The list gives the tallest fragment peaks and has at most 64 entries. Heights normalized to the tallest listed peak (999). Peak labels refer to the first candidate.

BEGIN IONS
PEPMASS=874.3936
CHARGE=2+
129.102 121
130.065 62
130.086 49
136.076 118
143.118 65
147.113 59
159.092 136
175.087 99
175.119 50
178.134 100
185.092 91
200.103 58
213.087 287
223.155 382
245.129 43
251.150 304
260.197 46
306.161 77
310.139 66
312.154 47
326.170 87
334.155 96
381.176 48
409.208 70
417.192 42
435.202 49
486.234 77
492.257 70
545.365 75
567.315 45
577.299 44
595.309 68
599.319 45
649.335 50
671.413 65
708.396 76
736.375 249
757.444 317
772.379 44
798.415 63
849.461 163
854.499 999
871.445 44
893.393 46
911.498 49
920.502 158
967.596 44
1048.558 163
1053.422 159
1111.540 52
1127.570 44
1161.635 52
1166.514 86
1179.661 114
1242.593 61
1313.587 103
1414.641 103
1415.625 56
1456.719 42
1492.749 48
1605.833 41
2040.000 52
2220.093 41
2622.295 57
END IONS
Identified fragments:
175.119  y1
649.335  y5
893.393  y7
1053.422  y8
1166.514  y9
1414.641  y11
334.155  b2
435.202  b3
1313.587  b10
417.192  b3-18
306.161  a2
159.092  W immonium
Rank 1: FWTFLC[Carbamidomethyl]EDLTMER [high, 90%]
Formula: C79H114N18O23S2 | Precursor error: -1.1 ppm | Intensity explained: 15% | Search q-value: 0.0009 | Protein match: Uncharacterized protein (NEMVEDRAFT_v1g243058, A7S5T2) | Protein's organism: Nematostella vectensis | Neutral mass: 1746.773 Da | Specificity: one end was not made by the enzyme

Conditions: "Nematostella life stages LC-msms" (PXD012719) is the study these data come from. The sample was taken from Nematostella vectensis. Peptides were generated by digestion with trypsin. The data come from Q Exactive. The peak lists were processed by MaxQuant, which moves fragments of known charge to their 1+ m/z.